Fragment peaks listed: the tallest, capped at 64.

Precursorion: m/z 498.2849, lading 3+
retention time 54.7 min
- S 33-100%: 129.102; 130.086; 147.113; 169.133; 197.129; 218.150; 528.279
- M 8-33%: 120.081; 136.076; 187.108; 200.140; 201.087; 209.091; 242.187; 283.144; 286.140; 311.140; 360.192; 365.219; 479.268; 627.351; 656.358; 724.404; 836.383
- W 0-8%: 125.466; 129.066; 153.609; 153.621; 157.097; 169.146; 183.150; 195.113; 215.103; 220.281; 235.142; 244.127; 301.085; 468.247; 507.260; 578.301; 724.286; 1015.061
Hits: {"IKEVGELPVYFAK": "tentative, 55%", "IKDVAELPVYFAK": "tentative, 45%"}
The fragments do not clearly separate these candidates.
Identified fragments for the first candidate: 120.081: Imm-F; 129.102: y(1)-H2O; 130.086: y(1)-NH3; 136.076: Imm-Y; 147.113: y(1); 200.140: y(2)-H2O; 218.150: y(2); 242.187: b(2); 286.140: int. EVG; 360.192: int. PVY; 365.219: y(3); 507.260: int. PVYF; 528.279: y(4); 578.301: int. PVYFA; 627.351: y(5); 656.358: b(6); 724.404: y(6)

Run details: The study's record names Aeromonas bestiarum and Aeromonas rivuli. Conditions of this sample: strain: DSM 13956; material: culture supernatant (secretome); medium: M9 minimal medium with amorphous chitin 0.5 g/L. Proteolysis was carried out with trypsin. The peptide ions were fragmented by HCD; the mass spectrometer was Q Exactive HF.